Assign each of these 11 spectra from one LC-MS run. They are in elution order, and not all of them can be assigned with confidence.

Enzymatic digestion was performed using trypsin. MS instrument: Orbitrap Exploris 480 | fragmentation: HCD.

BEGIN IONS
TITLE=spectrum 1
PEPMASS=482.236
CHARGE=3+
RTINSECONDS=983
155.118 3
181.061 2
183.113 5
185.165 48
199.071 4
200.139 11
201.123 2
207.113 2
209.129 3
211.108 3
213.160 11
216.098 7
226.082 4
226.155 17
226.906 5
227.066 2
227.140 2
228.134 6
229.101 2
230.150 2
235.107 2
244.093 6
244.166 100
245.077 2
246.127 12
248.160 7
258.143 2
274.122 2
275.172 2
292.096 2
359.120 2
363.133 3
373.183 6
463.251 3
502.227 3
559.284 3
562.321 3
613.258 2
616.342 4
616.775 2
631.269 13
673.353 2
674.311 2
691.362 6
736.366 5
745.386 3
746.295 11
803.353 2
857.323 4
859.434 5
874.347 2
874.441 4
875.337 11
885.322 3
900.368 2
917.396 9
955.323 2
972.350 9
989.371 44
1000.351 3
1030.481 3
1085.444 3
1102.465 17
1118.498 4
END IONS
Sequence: VLNEDEQ(+0.98)TRDPK (prob. 98%)
Bonds covered: 5 of 11 | Stretches of unproven order: V1-L2, E4-E6, T8-D10, P11-K12
Matched peaks:
| m/z | ion |
|---|---|
| 244.166 | y(2) |
| 185.165 | a(2) |
| 226.155 | y(2)-H2O |
| 213.160 | b(2) |
| 373.183 | internal TRD |
| 616.342 | y(5) |
| 1118.498 | y(9) |
| 502.227 | internal Q(+0.98)TRD |
| 745.386 | y(6) |
| 359.120 | internal NED |
| 616.775 | y(10)²⁺ |
| 227.140 | y(2)-NH3 |

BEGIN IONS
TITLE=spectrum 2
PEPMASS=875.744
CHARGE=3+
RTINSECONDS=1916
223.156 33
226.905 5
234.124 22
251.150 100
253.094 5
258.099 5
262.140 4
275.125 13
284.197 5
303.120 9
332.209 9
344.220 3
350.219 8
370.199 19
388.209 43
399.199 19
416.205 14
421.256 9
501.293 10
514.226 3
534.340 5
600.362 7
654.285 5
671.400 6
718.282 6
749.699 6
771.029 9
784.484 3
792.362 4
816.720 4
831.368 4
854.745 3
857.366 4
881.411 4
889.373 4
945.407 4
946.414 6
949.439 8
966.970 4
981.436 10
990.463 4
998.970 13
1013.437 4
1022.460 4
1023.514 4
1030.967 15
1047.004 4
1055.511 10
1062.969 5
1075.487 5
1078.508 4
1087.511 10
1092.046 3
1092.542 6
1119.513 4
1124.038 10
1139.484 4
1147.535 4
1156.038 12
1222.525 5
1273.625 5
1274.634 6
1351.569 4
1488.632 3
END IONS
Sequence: IHHLVAIAMAHEM(+31.99)GHNLGM(+15.99)DHDK (prob. 45%); or IHHLVAIAM(+31.99)AHEMGHNLGM(+15.99)DHDK (prob. 40%)
These differ only in where the modification sits.
Matched peaks (first sequence):
| m/z | ion |
|---|---|
| 251.150 | b(2) |
| 388.209 | b(3) |
| 223.156 | a(2) |
| 370.199 | b(3)-H2O |
| 399.199 | y(3) |
| 1030.967 | y(19)-CH4SO²⁺ |
| 275.125 | internal HH |
| 501.293 | b(4) |
| 1087.511 | y(20)-CH4SO²⁺ |
| 981.436 | y(18)-CH4SO²⁺ |
| 421.256 | internal HLVA |
| 350.219 | internal HLV |
| 600.362 | b(5) |
| 671.400 | b(6) |
| 718.282 | y(6) |
| 1062.969 | y(19)²⁺ |
| 253.094 | internal DH |
| 284.197 | internal LVA |
| 654.285 | y(6)-CH4SO |
| 1075.487 | y(10)-CH4SO |
| 945.407 | y(8) |
| 1013.437 | y(18)²⁺ |
| 1119.513 | y(20)²⁺ |
| 262.140 | y(2) |
| 831.368 | y(7) |
| 881.411 | y(8)-CH4SO |
| 792.362 | y(21)³⁺ |
| 1139.484 | y(10) |
| 514.226 | y(4) |
| 784.484 | b(7) |

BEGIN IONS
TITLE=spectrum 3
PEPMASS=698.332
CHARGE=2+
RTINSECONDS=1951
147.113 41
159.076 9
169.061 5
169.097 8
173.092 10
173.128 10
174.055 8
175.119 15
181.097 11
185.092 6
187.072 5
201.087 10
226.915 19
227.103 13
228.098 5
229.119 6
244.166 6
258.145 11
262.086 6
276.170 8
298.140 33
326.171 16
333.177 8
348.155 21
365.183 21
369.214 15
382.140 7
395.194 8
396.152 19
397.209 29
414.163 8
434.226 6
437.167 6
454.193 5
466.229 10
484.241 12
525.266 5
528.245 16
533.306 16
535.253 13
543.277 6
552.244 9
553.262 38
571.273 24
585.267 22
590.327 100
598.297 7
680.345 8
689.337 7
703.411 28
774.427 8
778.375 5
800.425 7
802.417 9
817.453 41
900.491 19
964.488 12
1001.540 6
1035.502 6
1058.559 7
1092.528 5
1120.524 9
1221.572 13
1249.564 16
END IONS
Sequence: AENFRALC(+57.02)TGEK (prob. 90%)
Bonds covered: 8 of 11 | Stretches of unproven order: A1-E2, N3-R5
Matched peaks:
| m/z | ion |
|---|---|
| 147.113 | y(1) |
| 1249.564 | b(11) |
| 1221.572 | a(11) |
| 258.145 | y(2)-H2O |
| 173.092 | a(2) |
| 201.087 | b(2) |
| 1120.524 | b(10) |
| 802.417 | b(7) |
| 333.177 | y(3) |
| 774.427 | a(7) |
| 598.297 | y(10)²⁺ |
| 689.337 | b(6) |
| 434.226 | y(4) |
| 1092.528 | a(10) |
| 778.375 | y(7) |

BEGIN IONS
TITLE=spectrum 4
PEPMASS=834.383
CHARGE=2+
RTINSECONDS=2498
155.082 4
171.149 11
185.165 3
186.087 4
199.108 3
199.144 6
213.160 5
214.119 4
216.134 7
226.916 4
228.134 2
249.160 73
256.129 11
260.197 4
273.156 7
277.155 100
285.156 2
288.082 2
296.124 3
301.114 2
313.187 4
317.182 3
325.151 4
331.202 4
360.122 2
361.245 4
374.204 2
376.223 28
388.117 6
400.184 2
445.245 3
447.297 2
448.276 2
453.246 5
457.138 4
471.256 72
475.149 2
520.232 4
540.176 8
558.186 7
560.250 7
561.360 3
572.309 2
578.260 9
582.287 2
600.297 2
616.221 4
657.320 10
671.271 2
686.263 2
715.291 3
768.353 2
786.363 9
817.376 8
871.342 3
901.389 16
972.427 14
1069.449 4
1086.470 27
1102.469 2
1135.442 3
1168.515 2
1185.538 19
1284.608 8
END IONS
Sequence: no confident match

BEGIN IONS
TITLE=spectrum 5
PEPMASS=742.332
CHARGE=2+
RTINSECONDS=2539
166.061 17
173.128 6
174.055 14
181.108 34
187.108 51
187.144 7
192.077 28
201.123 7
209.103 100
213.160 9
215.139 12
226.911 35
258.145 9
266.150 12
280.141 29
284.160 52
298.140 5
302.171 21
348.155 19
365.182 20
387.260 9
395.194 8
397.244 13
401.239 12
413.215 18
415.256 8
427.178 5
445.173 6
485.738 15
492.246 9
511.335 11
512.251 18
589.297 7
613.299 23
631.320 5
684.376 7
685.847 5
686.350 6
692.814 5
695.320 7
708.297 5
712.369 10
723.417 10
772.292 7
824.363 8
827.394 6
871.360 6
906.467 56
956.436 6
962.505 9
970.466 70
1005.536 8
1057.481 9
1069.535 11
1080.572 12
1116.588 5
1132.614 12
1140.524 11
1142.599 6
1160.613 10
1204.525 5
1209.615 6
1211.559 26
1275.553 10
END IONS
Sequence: AHTMTDDVTFW(+31.99)K (prob. 80%)
Matched peaks:
| m/z | ion |
|---|---|
| 209.103 | b(2) |
| 181.108 | a(2) |
| 613.299 | y(4) |
| 365.182 | y(2) |
| 348.155 | y(2)-NH3 |
| 512.251 | y(3) |
| 1275.553 | y(10) |
| 712.369 | y(5) |
| 772.292 | b(7) |
| 871.360 | b(8) |
| 827.394 | y(6) |
| 427.178 | b(8)-H2O²⁺ |

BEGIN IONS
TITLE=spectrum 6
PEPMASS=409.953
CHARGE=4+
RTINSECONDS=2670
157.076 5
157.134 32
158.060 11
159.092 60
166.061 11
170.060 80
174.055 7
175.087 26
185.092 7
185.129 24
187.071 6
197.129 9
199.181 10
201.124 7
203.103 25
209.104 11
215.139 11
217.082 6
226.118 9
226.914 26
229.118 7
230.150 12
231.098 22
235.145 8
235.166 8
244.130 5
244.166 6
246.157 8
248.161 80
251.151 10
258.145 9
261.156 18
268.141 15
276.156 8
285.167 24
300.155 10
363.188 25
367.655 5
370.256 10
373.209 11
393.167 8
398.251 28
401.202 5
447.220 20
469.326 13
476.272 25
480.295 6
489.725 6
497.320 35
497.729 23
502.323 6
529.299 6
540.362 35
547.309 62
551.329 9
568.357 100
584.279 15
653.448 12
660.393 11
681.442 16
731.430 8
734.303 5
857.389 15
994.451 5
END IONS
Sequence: WTEIIHAW(+15.99)HGENK (prob. 40%)
Matched peaks:
| m/z | ion |
|---|---|
| 159.092 | immonium W |
| 497.729 | y(8)²⁺ |
| 447.220 | y(4) |
| 261.156 | y(2) |
| 584.279 | y(5) |
| 857.389 | y(7) |
| 994.451 | y(8) |
| 244.130 | y(2)-NH3 |

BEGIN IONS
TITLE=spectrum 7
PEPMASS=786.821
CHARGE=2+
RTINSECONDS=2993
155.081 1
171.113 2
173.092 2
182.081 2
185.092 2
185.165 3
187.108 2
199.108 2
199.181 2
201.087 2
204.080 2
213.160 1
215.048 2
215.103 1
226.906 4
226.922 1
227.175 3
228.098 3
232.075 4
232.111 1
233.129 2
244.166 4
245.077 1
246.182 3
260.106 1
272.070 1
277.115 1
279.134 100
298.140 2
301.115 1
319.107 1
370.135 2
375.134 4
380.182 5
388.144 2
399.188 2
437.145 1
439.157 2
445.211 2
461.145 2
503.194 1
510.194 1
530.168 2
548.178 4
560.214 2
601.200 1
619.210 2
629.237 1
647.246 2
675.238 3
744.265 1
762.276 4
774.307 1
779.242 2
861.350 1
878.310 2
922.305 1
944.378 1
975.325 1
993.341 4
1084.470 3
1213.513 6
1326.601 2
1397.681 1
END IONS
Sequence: AC(+57.02)SN(+0.98)GQC(+57.02)VDVTTPY (prob. 80%); or AC(+57.02)SNGQ(+0.98)C(+57.02)VDVTTPY (prob. 15%)
These differ only in where the modification sits.
Matched peaks (first sequence):
| m/z | ion |
|---|---|
| 279.134 | y(2) |
| 380.182 | y(3) |
| 232.075 | b(2) |
| 375.134 | internal C(+57.02)VD |
| 993.341 | b(9) |
| 182.081 | y(1) |
| 204.080 | a(2) |
| 199.108 | internal TP |
| 388.144 | internal SN(+0.98)GQ |
| 619.210 | b(6) |
| 171.113 | internal TP-CO |
| 779.242 | b(7) |
| 878.310 | b(8) |
| 461.145 | internal N(+0.98)GQC(+57.02) |
| 187.108 | internal VD-CO |
| 215.103 | internal VD |
| 503.194 | internal QC(+57.02)VD |
| 232.111 | internal C(+57.02)V-CO |
| 975.325 | b(9)-H2O |
| 260.106 | internal C(+57.02)V |
| 601.200 | b(6)-H2O |
| 301.115 | internal N(+0.98)GQ |
| 319.107 | b(3) |

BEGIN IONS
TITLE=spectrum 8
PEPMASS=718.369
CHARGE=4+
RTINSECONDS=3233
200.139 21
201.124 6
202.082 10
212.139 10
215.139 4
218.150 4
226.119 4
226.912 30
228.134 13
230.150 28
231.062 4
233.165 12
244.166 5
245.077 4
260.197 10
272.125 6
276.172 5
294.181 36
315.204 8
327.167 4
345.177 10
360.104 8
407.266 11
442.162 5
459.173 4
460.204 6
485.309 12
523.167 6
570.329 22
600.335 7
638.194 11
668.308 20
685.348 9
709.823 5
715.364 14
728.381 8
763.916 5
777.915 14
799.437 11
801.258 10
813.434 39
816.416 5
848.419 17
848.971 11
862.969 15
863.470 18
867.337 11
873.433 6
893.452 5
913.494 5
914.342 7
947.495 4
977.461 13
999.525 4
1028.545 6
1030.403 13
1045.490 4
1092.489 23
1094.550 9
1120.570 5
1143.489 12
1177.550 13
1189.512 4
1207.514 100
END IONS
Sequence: GIIDSTQ(+0.98)VEQRQVVAVTGDGTN(+0.98)DGPALK (prob. 35%); or GIIDSTQVEQRQ(+0.98)VVAVTGDGTN(+0.98)DGPALK (prob. 25%); or GIIDSTQVEQ(+0.98)RQVVAVTGDGTN(+0.98)DGPALK (prob. 25%)
These differ only in where the modification sits.
Matched peaks (first sequence):
| m/z | ion |
|---|---|
| 813.434 | b(15)²⁺ |
| 863.470 | b(16)²⁺ iso1 |
| 862.969 | b(16)²⁺ |
| 777.915 | b(14)²⁺ |
| 715.364 | y(7) |
| 485.309 | y(5) |
| 260.197 | y(2) |
| 728.381 | b(13)²⁺ |
| 600.335 | y(6) |
| 873.433 | y(9) |
| 913.494 | b(17)²⁺ |
| 816.416 | y(8) |
| 999.525 | b(19)²⁺ |
| 1045.490 | y(11) |

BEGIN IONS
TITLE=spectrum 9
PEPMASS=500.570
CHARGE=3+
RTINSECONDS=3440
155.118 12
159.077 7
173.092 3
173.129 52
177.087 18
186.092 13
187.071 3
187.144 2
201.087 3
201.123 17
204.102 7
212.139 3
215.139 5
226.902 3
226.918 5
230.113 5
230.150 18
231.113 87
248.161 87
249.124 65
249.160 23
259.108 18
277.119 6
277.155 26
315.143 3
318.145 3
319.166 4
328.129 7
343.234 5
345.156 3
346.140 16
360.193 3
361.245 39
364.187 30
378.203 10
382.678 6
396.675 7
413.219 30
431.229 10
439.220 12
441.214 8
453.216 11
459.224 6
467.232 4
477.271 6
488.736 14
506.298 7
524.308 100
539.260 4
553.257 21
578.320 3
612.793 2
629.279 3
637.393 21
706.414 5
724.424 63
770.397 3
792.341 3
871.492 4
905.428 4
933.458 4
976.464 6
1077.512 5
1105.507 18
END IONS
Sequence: GDYHRYLAEFATG (prob. 80%)
Matched peaks:
| m/z | ion |
|---|---|
| 553.257 | b(9)²⁺ |
| 1105.507 | b(9) |
| 177.087 | y(2) |
| 488.736 | b(8)²⁺ |
| 453.216 | b(7)²⁺ |
| 159.077 | y(2)-H2O |
| 396.675 | b(6)²⁺ |
| 976.464 | b(8) |
| 230.113 | y(3)-H2O |
| 1077.512 | a(9) |
| 905.428 | b(7) |
| 792.341 | b(6) |
| 629.279 | b(5) |
| 315.143 | b(5)²⁺ |

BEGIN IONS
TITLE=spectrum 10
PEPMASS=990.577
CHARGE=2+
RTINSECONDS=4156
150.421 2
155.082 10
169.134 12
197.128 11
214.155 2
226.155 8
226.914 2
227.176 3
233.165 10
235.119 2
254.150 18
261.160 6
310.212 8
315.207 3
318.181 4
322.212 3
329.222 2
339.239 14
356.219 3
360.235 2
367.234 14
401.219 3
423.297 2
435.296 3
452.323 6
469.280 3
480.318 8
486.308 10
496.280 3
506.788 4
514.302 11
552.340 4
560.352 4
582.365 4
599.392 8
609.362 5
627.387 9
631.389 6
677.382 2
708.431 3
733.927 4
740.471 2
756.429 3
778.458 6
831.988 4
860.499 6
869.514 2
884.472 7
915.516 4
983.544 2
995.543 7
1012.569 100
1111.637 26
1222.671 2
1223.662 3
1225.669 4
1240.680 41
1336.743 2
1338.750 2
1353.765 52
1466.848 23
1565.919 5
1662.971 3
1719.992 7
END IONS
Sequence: no reliable match

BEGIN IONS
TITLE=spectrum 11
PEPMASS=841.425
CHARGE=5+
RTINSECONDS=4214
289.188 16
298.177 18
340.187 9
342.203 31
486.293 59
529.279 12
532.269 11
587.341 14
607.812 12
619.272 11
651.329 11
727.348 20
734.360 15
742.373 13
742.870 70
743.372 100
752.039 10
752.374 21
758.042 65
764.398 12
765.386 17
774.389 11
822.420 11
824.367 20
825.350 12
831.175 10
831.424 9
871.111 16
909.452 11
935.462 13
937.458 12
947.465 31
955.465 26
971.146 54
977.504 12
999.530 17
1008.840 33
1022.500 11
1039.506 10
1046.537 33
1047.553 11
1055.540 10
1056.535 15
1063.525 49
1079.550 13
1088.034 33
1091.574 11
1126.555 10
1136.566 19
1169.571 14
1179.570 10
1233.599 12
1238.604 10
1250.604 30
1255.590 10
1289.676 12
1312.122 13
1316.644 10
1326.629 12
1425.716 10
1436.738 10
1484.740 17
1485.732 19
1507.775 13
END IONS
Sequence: LDSPVSNSEHIAPLSLPSSPPSVGSVC(+57.02)HIM(+15.99)GW(+3.99)GSITPIEK (prob. 35%)
Matched peaks:
| m/z | ion |
|---|---|
| 758.042 | y(21)³⁺ |
| 486.293 | y(4) |
| 1088.034 | y(20)²⁺ |
| 1008.840 | y(29)³⁺ |
| 1046.537 | y(30)³⁺ |
| 342.203 | y(6)-NH3²⁺ |
| 1250.604 | b(12) |
| 1136.566 | y(21)²⁺ |
| 298.177 | internal PLS |
| 765.386 | b(15)-H2O²⁺ |
| 587.341 | y(5) |
| 937.458 | y(17)-H2O²⁺ |
| 1091.574 | y(10) |
| 774.389 | b(15)²⁺ |
| 822.420 | b(16)-NH3²⁺ |
| 1039.506 | y(19)²⁺ |
| 1179.570 | b(11) |
| 1238.604 | y(11) |
| 340.187 | internal PIE |